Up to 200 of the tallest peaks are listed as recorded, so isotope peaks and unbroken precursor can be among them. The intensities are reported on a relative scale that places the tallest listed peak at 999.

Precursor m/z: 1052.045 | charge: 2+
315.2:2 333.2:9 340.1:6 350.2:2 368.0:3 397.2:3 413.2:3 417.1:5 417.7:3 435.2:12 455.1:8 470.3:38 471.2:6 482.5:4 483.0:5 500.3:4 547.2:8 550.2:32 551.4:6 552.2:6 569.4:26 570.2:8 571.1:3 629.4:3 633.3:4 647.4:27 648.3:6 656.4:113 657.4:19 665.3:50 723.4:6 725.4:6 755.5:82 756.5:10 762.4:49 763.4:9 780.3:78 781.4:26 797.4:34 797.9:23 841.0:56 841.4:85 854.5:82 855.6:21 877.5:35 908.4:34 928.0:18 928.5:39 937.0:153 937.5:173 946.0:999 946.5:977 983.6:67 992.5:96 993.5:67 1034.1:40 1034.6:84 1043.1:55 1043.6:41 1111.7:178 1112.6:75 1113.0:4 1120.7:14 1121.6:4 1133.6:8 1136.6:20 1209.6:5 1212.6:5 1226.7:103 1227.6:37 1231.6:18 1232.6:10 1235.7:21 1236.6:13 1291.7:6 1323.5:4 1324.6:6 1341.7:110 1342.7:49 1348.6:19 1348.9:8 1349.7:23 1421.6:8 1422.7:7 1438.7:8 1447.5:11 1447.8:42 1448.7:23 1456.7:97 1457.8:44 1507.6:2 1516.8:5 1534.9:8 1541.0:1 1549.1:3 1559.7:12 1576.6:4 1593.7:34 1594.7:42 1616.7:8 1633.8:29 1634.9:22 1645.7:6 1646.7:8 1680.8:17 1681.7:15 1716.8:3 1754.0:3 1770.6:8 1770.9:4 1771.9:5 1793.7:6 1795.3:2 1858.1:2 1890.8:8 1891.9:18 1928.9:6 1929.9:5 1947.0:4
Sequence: LVPLSHDDDKEVVSVHSAR 99%
Backbone bonds with an ion: 13 of 18
Source protein: Large ribosomal subunit protein bL25 (rplY, A0A1E7YQ68)
Protein positions: 173-191
Protein's organism: Acidithiobacillus caldus
Neutral mass: 2102.075 Da
Fragment assignments: y4 (470.3), y4 13C (471.2), y5 (569.4), y5 13C (570.2), b6 (647.4), b6 13C (648.3), y6 (656.4), y6 13C (657.4), y7 (755.5), y7 13C (756.5), b7 (762.4), b7 13C (763.4), y14++ (797.4), y15++ (841.0), y8 (854.5), y8 13C (855.6), b8 (877.5), y17-H2O++ (937.0), y17++ (946.0), y9 (983.6), b9 (992.5), b9 13C (993.5), p-H2O++ (1043.1), y10 (1111.7), y10 13C (1112.6), y11 (1226.7), y11 13C (1227.6), y12 (1341.7), y12 13C (1342.7), b13 (1447.8), b13 13C (1448.7), y13 (1456.7), y13 13C (1457.8), y14 (1593.7), b15 (1633.8), b15 13C (1634.9)

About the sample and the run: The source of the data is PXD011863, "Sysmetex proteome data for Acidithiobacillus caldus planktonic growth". This sample is of Acidithiobacillus caldus origin. The sample: material: planktonic cells. Cleaved with trypsin. The peptides were measured on LTQ Orbitrap Elite. Fragment tolerance: 0.5 m/z.